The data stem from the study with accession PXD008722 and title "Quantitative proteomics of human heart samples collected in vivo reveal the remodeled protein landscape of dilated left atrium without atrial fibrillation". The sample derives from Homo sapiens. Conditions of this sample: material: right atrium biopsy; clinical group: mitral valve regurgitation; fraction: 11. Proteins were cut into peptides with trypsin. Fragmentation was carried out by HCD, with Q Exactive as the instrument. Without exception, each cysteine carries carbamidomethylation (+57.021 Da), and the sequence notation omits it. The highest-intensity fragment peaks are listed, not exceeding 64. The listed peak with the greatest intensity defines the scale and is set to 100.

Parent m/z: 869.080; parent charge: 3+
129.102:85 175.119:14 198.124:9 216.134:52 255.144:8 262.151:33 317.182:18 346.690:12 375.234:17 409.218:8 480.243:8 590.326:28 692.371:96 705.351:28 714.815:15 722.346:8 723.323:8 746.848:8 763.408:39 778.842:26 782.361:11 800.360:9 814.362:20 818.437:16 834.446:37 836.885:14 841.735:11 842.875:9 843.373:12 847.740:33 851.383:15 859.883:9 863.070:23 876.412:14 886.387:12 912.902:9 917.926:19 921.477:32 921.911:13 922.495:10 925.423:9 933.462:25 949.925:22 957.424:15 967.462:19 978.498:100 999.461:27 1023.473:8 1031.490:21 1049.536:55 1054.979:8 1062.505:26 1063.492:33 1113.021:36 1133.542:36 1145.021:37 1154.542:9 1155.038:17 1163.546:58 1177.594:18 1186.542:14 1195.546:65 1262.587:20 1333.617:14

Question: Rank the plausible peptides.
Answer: SKTYQVM[Oxidation]RECEQAGSAAPSVFSR [0.99]

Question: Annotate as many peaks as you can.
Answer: 175.119 [y1], 198.124 [b2-H2O], 216.134 [b2], 262.151 [y2], 317.182 [b3], 346.690 [y6²⁺], 409.218 [y3], 480.243 [b4], 692.371 [y6], 714.815 [b11²⁺], 763.408 [y7], 778.842 [b12²⁺], 814.362 [b13²⁺], 834.446 [y8], 842.875 [b14²⁺], 843.373 [b14²⁺ iso1], 847.740 [parent-CH4SO³⁺], 863.070 [parent-H2O³⁺], 876.412 [y16²⁺], 886.387 [b15²⁺], 912.902 [b16-H2O²⁺], 917.926 [y17-CH4SO²⁺], 921.477 [y9], 921.911 [b16²⁺], 949.925 [y17²⁺], 957.424 [b17²⁺], 967.462 [y18-CH4SO²⁺], 978.498 [y10], 999.461 [y18²⁺], 1031.490 [y19-CH4SO²⁺], 1049.536 [y11], 1054.979 [y19-NH3²⁺], 1063.492 [y19²⁺], 1113.021 [y20-CH4SO²⁺], 1145.021 [y20²⁺], 1163.546 [y21-CH4SO²⁺], 1177.594 [y12], 1186.542 [y21-H2O²⁺], 1195.546 [y21²⁺]

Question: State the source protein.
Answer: Musculoskeletal embryonic nuclear protein 1 (MUSTN1, Q8IVN3), residues 38 to 60.